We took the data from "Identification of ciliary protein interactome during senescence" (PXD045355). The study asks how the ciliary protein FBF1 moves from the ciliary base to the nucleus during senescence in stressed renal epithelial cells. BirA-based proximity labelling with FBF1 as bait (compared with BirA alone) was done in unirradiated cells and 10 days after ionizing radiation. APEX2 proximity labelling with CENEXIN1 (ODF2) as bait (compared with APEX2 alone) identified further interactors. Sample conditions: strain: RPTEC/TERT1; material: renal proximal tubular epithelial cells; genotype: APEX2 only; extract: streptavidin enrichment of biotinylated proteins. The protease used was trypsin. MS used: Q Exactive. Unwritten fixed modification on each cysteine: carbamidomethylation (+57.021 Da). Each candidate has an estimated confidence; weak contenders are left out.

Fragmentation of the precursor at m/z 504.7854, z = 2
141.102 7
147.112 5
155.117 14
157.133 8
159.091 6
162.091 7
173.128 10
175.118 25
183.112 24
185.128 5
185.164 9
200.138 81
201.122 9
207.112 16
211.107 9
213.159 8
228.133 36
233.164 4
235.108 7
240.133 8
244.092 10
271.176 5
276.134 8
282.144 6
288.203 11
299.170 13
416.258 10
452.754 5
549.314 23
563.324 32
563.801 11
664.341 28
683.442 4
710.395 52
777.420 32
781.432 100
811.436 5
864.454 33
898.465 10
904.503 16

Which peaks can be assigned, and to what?
ion	m/z
int(LA-CO)	157.133
y1+	175.118
int(LA)	185.128
a2+	200.138
b2-NH3+	211.107
b2+	228.133
a3+	271.176
int(FQ)	276.134
b3-NH3+	282.144
y2+	288.203
b3+	299.170
y3+	416.258
y4+	563.324
y5+	710.395
y6+	781.432

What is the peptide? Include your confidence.
  NLAFFQLR (prob. 99%)

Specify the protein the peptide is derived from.
Inhibitor of nuclear factor kappa-B kinase subunit beta (IKBKB, O14920), residues 420 to 427.

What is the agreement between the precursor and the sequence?
Referenced to the computed m/z of 504.7849, the error is +1.0 ppm.